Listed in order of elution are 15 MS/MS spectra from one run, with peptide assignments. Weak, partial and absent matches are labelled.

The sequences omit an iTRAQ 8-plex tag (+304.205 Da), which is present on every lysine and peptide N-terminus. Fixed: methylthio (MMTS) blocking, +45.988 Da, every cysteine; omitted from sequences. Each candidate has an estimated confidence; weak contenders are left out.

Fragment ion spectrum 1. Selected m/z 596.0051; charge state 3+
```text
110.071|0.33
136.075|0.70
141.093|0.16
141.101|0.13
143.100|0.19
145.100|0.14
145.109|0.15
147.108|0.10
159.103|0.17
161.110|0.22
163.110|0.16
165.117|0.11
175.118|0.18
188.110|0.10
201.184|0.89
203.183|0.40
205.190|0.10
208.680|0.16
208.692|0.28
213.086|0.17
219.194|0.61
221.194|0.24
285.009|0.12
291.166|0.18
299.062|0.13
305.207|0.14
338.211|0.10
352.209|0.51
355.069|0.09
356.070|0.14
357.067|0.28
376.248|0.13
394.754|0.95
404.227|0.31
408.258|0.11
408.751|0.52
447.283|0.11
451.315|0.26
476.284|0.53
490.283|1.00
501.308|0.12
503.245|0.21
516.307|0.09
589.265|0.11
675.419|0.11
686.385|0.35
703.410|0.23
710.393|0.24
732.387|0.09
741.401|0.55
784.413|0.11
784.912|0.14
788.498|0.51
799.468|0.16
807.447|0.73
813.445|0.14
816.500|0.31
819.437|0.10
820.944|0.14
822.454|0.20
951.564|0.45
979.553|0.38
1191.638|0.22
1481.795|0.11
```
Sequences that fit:
1. GRGQIYPDGSK | 0.99
Fragment matches: 490.283 b6^2+, 807.447 y5, 136.075 immonium Y, 408.751 b5^2+, 788.498 a5, 352.209 b4^2+, 951.564 a6, 979.553 b6, 686.385 b4-17, 816.500 b5, 404.227 y5^2+, 451.315 y1, 710.393 y4, 703.410 b4, 1191.638 b8, 799.468 b5-17, 501.308 b2-17, 675.419 a4

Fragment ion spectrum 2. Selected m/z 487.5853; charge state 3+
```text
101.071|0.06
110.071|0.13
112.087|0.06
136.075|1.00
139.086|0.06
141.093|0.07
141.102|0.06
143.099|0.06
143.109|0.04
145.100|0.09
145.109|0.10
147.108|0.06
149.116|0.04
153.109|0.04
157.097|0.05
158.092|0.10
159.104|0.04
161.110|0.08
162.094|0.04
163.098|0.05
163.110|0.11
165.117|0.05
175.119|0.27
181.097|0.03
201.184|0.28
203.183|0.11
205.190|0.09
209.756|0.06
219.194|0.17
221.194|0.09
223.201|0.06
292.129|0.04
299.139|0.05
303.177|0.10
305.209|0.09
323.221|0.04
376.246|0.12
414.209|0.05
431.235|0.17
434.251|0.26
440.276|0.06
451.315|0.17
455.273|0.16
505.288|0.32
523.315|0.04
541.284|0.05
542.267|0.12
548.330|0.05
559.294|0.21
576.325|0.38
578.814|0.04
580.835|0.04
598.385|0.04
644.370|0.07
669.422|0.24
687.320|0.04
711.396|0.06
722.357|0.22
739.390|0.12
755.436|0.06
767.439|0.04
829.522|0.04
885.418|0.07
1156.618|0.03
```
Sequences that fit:
1. EAAYYQQGAR | 0.99
Fragment matches: 136.075 immonium Y, 576.325 b3, 505.288 b2, 175.119 y1, 434.251 b1, 722.357 y6, 559.294 y5, 431.235 y4, 542.267 y5-17, 739.390 b4, 303.177 y3, 158.092 y1-17, 885.418 y7, 112.087 immonium R-17, 101.071 immonium Q, 711.396 a4, 414.209 y4-17, 548.330 a3, 292.129 YQ internal

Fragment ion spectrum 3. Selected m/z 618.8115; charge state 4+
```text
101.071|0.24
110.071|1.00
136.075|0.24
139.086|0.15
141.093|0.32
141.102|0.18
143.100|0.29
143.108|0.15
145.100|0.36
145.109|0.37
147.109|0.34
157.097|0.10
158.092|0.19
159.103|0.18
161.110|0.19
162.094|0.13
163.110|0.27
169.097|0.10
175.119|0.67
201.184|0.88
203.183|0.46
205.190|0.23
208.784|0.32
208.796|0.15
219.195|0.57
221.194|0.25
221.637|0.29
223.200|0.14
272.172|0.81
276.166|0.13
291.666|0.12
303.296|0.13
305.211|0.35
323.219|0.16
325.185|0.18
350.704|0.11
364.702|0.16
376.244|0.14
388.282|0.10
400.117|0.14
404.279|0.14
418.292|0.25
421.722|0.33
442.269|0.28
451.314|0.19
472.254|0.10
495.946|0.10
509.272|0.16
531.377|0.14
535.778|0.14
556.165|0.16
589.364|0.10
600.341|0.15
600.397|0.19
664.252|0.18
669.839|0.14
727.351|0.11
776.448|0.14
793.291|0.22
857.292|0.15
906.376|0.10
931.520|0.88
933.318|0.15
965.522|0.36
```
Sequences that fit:
1. HTGQNIDKIEQCM[Oxidation]ER | 0.99
Fragment matches: 110.071 immonium H, 175.119 y1, 305.211 tag ion, 421.722 b5^2+, 221.637 b1^2+, 442.269 b1, 101.071 immonium Q, 793.291 y6-64, 158.092 y1-17, 664.252 y5-64, 364.702 b4^2+, 857.292 y6, 600.341 b3, 535.778 b7^2+, 291.666 b3-18^2+, 906.376 y7-64

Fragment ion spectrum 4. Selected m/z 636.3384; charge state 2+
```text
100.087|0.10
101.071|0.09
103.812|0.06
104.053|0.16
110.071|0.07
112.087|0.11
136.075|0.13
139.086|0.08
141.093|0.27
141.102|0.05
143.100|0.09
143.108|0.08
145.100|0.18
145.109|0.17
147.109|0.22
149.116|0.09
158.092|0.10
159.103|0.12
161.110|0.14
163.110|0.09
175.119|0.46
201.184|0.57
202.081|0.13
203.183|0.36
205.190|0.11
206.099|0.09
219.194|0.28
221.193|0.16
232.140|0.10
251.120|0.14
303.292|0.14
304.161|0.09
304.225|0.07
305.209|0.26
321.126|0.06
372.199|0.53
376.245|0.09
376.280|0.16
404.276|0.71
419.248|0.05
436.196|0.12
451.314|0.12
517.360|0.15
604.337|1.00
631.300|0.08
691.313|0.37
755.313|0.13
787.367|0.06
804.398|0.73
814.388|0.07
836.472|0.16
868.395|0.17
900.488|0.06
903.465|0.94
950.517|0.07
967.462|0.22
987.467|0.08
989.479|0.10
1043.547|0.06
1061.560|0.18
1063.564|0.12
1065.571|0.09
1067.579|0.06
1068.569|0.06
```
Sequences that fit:
1. VIGFDNM[Oxidation]R | 0.99
Fragment matches: 604.337 parent-64^2+, 804.398 y7-64, 404.276 b1, 372.199 y3-64, 175.119 y1, 691.313 y6-64, 305.209 tag ion, 868.395 y7, 836.472 b5, 104.053 immonium M, 376.280 a1, 517.360 b2, 755.313 y6, 436.196 y3, 112.087 immonium R-17, 158.092 y1-17, 950.517 b6

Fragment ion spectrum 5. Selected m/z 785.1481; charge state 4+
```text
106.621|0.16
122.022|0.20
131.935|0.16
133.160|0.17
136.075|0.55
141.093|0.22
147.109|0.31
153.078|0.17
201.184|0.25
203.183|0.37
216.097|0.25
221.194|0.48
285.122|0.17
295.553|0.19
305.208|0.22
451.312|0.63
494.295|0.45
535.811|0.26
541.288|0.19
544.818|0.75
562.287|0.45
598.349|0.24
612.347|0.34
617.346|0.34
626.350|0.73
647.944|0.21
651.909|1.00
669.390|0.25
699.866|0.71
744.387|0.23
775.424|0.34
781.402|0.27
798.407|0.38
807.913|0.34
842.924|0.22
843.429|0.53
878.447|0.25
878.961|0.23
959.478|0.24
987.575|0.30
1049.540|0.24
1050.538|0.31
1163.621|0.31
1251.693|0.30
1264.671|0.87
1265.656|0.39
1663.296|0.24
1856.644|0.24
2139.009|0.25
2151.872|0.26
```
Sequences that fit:
1. RVQLADTYM[Oxidation]SQAALGDANQDAM[Oxidation]K | 0.90
Fragment matches: 544.818 b7^2+, 626.350 b8^2+, 699.866 b9^2+, 451.312 y1, 136.075 immonium Y, 494.295 b6^2+, 798.407 b11-18^2+, 617.346 b8-18^2+, 1251.693 b8, 987.575 b6, 535.811 b7-18^2+, 669.390 y3, 878.447 b13^2+, 598.349 y2, 842.924 b12^2+, 305.208 tag ion

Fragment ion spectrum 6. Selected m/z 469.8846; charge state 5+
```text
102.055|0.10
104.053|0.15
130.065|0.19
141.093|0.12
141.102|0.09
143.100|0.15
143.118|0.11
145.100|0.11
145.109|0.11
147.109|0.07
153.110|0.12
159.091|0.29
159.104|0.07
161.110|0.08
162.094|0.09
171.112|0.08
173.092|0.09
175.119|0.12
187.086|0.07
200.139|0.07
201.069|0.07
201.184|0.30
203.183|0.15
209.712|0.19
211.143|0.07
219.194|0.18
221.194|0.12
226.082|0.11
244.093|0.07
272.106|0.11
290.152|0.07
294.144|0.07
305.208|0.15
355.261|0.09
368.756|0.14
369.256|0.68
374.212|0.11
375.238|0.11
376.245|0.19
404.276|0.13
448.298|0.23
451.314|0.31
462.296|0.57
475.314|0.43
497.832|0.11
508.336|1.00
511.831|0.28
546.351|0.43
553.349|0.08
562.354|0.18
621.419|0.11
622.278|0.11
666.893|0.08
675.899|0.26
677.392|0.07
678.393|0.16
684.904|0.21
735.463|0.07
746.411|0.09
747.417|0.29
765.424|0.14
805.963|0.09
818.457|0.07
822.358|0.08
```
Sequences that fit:
1. KWVTSTGIENIGK | 0.99
Fragment matches: 508.336 y2, 369.256 b1^2+, 462.296 b2^2+, 451.314 y1, 159.091 immonium W, 511.831 b3^2+, 675.899 b7-18^2+, 684.904 b7^2+, 562.354 b4^2+, 305.208 tag ion, 621.419 y3, 102.055 immonium E, 805.963 b9^2+, 553.349 b4-18^2+, 735.463 y4

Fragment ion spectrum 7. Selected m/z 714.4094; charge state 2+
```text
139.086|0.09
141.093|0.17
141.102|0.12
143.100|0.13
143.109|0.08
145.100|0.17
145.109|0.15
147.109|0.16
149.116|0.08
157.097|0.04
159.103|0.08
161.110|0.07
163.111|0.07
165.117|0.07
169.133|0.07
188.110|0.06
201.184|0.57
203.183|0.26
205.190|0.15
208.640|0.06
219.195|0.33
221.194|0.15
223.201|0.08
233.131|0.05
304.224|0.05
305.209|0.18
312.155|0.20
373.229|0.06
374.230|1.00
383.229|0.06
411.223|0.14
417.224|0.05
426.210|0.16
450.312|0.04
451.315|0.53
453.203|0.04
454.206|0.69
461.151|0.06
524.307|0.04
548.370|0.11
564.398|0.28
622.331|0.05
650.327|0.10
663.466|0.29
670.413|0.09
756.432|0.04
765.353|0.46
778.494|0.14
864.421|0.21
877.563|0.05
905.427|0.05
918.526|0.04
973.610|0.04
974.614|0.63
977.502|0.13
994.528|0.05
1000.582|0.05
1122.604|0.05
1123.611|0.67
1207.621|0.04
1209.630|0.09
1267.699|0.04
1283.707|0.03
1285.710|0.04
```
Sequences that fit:
1. CPVDVLK | 0.99
Fragment matches: 454.206 b1, 974.614 y6, 451.315 y1, 765.353 b4, 663.466 y3, 564.398 y2, 864.421 b5, 312.155 PVD internal, 305.209 tag ion, 426.210 a1, 411.223 PVDV internal, 778.494 y4, 977.502 b6, 650.327 b3, 622.331 a3, 877.563 y5, 524.307 PVDVL internal

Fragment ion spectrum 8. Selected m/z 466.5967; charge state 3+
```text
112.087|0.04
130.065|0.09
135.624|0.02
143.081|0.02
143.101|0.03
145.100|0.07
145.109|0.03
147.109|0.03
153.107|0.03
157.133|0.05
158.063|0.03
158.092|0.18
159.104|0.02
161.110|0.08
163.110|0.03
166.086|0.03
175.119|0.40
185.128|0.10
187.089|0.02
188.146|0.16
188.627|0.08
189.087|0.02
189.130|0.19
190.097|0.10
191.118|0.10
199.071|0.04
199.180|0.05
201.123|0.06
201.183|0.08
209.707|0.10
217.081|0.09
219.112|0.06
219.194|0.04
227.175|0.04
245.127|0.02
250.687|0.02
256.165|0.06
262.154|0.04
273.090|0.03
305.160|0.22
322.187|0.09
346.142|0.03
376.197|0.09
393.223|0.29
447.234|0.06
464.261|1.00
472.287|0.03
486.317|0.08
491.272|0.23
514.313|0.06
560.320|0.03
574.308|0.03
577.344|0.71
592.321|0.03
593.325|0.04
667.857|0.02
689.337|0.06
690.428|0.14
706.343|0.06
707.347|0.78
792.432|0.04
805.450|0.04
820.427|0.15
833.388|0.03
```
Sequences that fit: unassigned

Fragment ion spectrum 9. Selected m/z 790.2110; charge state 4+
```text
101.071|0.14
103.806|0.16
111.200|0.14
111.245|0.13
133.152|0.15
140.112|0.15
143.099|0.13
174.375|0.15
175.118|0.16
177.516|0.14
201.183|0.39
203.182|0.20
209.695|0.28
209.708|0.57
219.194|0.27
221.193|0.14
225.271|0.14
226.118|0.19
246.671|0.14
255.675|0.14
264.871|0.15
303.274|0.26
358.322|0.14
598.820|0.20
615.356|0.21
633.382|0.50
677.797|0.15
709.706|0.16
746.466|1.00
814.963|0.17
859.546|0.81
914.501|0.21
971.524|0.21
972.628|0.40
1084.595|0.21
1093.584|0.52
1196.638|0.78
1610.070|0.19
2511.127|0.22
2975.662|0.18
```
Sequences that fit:
1. TIGGILLPSSAQSKPQGGEIVAVGGGR | 0.90
Fragment matches: 746.466 b5, 859.546 b6, 1196.638 y13, 1093.584 y20^2+, 633.382 b4, 972.628 b7, 914.501 y10, 615.356 y7, 971.524 y11, 1084.595 y20-18^2+, 598.820 y13^2+, 226.118 PQ internal, 814.963 y14^2+, 175.118 y1, 101.071 immonium Q

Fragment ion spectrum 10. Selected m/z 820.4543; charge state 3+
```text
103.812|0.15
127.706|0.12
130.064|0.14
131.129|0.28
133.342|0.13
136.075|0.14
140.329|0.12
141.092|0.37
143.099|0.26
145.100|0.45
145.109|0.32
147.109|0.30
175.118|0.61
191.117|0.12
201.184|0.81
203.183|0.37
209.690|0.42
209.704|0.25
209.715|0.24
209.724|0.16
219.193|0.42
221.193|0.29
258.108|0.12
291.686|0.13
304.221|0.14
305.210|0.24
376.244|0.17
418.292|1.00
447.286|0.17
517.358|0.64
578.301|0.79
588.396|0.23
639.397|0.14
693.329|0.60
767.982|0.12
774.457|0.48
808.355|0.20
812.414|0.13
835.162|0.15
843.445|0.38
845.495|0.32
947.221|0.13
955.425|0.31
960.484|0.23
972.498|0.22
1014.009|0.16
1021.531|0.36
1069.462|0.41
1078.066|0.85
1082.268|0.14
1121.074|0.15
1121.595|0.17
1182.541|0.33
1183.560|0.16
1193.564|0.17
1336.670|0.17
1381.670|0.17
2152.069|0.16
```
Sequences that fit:
1. LVAADAKLNFDDNAAFR | 0.99
Fragment matches: 418.292 b1, 578.301 y5, 517.358 b2, 175.118 y1, 693.329 y6, 774.457 b5, 1069.462 y9, 843.445 y12^2+, 1021.531 y16^2+, 1182.541 y10, 845.495 b6, 955.425 y8, 305.210 tag ion, 588.396 b3, 808.355 y7, 639.397 b7^2+, 258.108 AAD internal

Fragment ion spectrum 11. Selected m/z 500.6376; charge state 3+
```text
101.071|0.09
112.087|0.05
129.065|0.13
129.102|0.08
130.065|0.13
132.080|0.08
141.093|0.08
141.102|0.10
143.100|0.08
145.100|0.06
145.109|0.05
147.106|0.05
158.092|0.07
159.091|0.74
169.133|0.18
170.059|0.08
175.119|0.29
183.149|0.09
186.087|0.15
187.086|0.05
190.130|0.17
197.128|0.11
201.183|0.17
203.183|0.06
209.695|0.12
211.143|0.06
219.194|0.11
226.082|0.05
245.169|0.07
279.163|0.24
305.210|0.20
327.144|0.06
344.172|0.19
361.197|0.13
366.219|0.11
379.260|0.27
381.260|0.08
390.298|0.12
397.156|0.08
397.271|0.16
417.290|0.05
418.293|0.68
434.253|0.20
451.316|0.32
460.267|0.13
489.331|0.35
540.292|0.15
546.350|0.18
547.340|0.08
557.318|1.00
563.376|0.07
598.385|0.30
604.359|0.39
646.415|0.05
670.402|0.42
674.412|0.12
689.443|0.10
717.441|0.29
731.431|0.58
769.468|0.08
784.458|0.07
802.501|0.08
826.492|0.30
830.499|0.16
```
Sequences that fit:
1. LAGQGVLPVWR | 0.99
Fragment matches: 557.318 y4, 159.091 immonium W, 418.293 b1, 731.431 b5, 670.402 y5, 489.331 b2, 826.492 y7, 175.119 y1, 279.163 y4^2+, 305.210 tag ion, 344.172 y2-17, 546.350 b3, 169.133 PV-28 internal, 830.499 b6, 540.292 y4-17, 186.087 GQ internal, 129.065 AG internal, 460.267 y3, 361.197 y2, 674.412 b4, 390.298 a1, 197.128 PV internal, 101.071 immonium Q, 183.149 LP-28 internal, 769.468 y6, 802.501 a6, 158.092 y1-17, 211.143 LP internal, 646.415 a4, 112.087 immonium R-17

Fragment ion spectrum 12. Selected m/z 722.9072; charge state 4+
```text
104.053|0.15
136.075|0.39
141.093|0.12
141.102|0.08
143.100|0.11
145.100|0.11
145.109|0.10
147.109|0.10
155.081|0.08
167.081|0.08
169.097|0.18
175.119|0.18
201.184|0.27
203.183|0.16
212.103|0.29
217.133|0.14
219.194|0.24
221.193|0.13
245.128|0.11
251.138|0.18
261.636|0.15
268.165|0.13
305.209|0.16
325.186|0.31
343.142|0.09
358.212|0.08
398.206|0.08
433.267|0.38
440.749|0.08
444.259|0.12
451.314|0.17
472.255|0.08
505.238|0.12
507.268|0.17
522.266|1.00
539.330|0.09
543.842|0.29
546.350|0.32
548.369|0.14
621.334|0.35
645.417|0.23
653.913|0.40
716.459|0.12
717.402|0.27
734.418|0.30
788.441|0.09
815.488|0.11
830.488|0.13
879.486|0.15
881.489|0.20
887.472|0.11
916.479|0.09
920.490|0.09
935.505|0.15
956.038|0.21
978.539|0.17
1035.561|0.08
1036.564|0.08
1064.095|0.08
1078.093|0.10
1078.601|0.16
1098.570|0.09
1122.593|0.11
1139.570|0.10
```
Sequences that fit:
1. QLVATGKPESFSGPFLVPSYR | 0.99
Fragment matches: 522.266 y4, 653.913 b7^2+, 136.075 immonium Y, 433.267 b1, 621.334 y5, 546.350 b2, 734.418 y6, 645.417 b3, 956.038 b13^2+, 881.489 y7, 175.119 y1, 978.539 y8, 1078.601 b15^2+ M+1, 261.636 y4^2+, 217.133 PF-28 internal, 505.238 y4-17, 716.459 b4, 245.128 PF internal, 1122.593 y10, 1078.093 b15^2+, 358.212 PFL internal, 1036.564 y16^2+, 155.081 GP internal, 1035.561 y9

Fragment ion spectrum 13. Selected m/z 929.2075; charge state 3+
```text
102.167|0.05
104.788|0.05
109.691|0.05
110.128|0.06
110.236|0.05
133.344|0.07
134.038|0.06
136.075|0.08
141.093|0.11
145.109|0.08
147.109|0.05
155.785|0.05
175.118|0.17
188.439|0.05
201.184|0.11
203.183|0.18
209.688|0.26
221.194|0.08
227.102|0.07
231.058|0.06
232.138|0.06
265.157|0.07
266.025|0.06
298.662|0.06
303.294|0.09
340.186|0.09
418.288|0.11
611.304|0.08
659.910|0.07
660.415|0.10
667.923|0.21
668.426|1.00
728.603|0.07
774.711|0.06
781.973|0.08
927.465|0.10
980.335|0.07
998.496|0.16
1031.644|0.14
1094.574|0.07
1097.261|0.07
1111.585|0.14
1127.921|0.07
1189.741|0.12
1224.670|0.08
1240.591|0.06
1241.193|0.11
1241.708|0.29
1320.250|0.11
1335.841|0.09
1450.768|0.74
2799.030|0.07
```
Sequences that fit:
1. IKTRLDPELIAGFTVQYGR | 0.90
Fragment matches: 668.426 b6^2+, 1450.768 y13, 175.118 y1, 998.496 y9, 1111.585 y10, 927.465 y8, 660.415 b6-17^2+ M+1, 1335.841 b6, 340.186 PEL internal, 136.075 immonium Y, 1224.670 y11, 659.910 b6-17^2+, 1094.574 y10-17, 227.102 PE internal, 232.138 y2

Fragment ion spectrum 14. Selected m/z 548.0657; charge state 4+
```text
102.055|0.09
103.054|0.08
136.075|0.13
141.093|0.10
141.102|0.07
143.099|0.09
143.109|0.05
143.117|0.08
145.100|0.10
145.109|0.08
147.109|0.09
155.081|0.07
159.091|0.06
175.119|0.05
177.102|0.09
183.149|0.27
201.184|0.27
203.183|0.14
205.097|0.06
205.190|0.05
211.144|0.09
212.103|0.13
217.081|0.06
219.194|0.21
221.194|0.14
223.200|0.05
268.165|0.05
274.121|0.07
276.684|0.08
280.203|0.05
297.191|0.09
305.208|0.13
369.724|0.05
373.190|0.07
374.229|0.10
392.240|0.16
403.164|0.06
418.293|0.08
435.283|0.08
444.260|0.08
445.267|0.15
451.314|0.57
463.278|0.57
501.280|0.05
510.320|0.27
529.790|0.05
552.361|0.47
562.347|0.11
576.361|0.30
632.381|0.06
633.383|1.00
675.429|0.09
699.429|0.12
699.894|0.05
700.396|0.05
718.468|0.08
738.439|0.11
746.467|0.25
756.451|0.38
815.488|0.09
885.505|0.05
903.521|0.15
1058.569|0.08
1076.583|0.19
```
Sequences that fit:
1. SALGLSEGGPLFGFTK | 0.99
Fragment matches: 633.383 b4, 451.314 y1, 463.278 b2, 552.361 y2, 756.451 y4, 576.361 b3, 183.149 PL-28 internal, 746.467 b5, 1076.583 b9, 392.240 b1, 445.267 b2-18, 903.521 y5, 212.103 GGP internal, 305.208 tag ion, 699.429 y3, 738.439 y4-18, 177.102 FG-28 internal, 102.055 immonium E, 815.488 b6-18, 211.144 PL internal, 276.684 y2^2+, 1058.569 b9-18, 718.468 a5, 435.283 a2, 155.081 GP internal, 217.081 SE internal, 205.097 FG internal, 885.505 y5-18, 369.724 y4-18^2+, 268.165 GPL internal

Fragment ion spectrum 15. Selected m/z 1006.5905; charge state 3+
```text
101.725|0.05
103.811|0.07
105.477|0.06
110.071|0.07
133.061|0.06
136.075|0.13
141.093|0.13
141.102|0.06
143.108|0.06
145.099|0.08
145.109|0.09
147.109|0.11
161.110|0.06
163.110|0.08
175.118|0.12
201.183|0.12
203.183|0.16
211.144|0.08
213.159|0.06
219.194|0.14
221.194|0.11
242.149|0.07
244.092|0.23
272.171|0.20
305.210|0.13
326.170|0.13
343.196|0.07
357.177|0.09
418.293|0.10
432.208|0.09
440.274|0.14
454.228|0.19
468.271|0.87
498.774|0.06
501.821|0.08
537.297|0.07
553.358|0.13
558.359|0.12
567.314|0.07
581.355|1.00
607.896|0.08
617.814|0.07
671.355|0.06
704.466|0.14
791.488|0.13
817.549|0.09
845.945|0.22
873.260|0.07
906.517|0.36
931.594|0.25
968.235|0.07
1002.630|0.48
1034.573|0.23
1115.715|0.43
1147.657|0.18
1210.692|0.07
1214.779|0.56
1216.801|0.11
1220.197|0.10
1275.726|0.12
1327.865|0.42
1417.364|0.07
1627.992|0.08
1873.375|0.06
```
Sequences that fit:
1. YLPLDQLQDSNVIVLANLKPR | 0.99
Fragment matches: 581.355 b2, 468.271 b1, 1214.779 y8, 1002.630 y6, 1115.715 y7, 1327.865 y9, 906.517 b5, 931.594 y5, 1034.573 b6, 244.092 DQ internal, 272.171 y2, 454.228 PLDQ internal, 1147.657 b7, 704.466 y3, 440.274 a1, 553.358 a2, 305.210 tag ion, 791.488 b4, 136.075 immonium Y, 326.170 PLD internal, 1275.726 b8, 175.118 y1, 558.359 y7^2+, 357.177 LDQ internal, 817.549 y4, 501.821 y6^2+, 211.144 LP internal, 1627.992 y12, 607.896 y8^2+, 1210.692 y19-17^2+, 567.314 PLDQL internal, 242.149 QL internal, 213.159 VI internal

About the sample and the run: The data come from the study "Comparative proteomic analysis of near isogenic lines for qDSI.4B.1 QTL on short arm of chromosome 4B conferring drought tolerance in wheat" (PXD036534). Origin (species): Triticum aestivum. Near-isogenic wheat lines differing at the drought tolerance QTL qDSI.4B.1 on chromosome 4BS (tolerant versus susceptible isolines) were grown under well-watered or drought stress conditions, and flag leaves were sampled 7 days after anthesis. Leaf proteomes were compared by iTRAQ 8-plex labelling to find proteins behind the tolerance, with three biological replicates. Flag leaf protein extracted in SDS buffer, chloroform/methanol precipitated, trypsin digested, reduced/alkylated (TCEP/MMTS), iTRAQ 8-plex labelled and pooled; high-pH C18 fractionation into 12 fractions; nanoLC C18 on Q Exactive HF, data-dependent MS/MS. Sample conditions: strain: near-isogenic line pair qDSI.4B.1-8; material: flag leaf; time: 7 days after anthesis; fraction: 8. Protease used: trypsin. Data acquired on Q Exactive HF.